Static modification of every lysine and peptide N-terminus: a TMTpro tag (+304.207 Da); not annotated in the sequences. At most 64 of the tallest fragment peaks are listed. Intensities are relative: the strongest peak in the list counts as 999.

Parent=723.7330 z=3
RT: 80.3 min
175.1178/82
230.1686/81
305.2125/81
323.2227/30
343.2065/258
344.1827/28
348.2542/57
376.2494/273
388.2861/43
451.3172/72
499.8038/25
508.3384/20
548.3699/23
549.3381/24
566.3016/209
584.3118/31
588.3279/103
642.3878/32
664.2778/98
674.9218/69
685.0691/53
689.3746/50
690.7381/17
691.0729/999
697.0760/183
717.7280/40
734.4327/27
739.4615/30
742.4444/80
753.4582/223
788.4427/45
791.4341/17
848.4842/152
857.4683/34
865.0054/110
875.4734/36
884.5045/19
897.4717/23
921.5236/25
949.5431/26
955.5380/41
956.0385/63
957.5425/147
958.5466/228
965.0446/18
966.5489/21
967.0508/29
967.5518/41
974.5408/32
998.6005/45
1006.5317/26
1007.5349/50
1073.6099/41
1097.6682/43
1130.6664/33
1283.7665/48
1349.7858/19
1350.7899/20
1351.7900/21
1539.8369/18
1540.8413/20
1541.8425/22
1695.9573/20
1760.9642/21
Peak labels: 175.1178 y1, 305.2125 whole tag, 343.2065 y3, 348.2542 a1, 376.2494 b1, 499.8038 y7-H3PO4(2+), 549.3381 y8-H3PO4(2+), 566.3016 y6-H3PO4, 588.3279 b3, 642.3878 y10-H3PO4(2+), 664.2778 y6, 689.3746 b4, 691.0729 p-H3PO4(3+), 717.7280 p-H2O(3+), 742.4444 y12-H3PO4(2+), 753.4582 b9(2+), 788.4427 b5, 791.4341 y12(2+), 848.4842 y14-H3PO4(2+), 857.4683 b6-H2O, 865.0054 b12-H3PO4(2+), 875.4734 b6, 897.4717 y14(2+), 974.5408 b7, 998.6005 y7-H3PO4, 1073.6099 b8, 1097.6682 y8-H3PO4, 1283.7665 y10-H3PO4, 1695.9573 y14-H3PO4
ID: APDTVSVVKPGS(+79.97)PAR - very strong
Calculated monoisotopic mass: 2168.1852 Da; Precursor mass error: -3.7 ppm; Precursor neutral mass: 2168.177 Da; Order not shown by the fragments: P2-D3, P10-S12, P13-A14

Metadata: Sample conditions: fraction: 5. The peptides result from digestion with trypsin. These are HCD spectra.